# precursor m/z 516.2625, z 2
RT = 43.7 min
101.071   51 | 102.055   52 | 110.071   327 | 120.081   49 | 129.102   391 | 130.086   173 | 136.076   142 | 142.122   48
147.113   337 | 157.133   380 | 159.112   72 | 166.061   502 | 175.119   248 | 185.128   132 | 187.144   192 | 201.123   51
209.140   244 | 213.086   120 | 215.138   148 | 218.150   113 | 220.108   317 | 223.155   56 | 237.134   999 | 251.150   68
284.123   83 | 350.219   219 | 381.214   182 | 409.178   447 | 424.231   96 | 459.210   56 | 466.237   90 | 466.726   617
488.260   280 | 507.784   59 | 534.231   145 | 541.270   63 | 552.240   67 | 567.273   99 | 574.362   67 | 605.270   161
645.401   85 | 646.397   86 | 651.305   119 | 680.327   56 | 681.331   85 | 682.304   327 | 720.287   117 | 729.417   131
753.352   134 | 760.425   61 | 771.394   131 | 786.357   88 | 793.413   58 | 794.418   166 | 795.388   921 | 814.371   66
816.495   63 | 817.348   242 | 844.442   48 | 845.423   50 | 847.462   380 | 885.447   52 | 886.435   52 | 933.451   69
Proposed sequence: VHLDADYAK
Probability: 99%
Elemental formula: C46H70N12O15; Matched intensity: 47%
Labelled peaks: 110.07 = immonium H, 129.10 = y1-H2O, 130.09 = y1-NH3, 136.08 = immonium Y, 147.11 = y1, 201.12 = y2-NH3, 209.14 = a2, 218.15 = y2, 223.16 = HL-CO internal, 237.13 = b2, 251.15 = HL internal, 350.22 = b3, 381.21 = y3, 466.73 = y8²⁺, 567.27 = y5, 651.31 = b6, 682.30 = y6, 795.39 = y7, 814.37 = b7

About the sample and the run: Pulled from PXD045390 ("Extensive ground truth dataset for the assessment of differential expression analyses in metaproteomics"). Digested with trypsin. Setup: Orbitrap Exploris 480, HCD.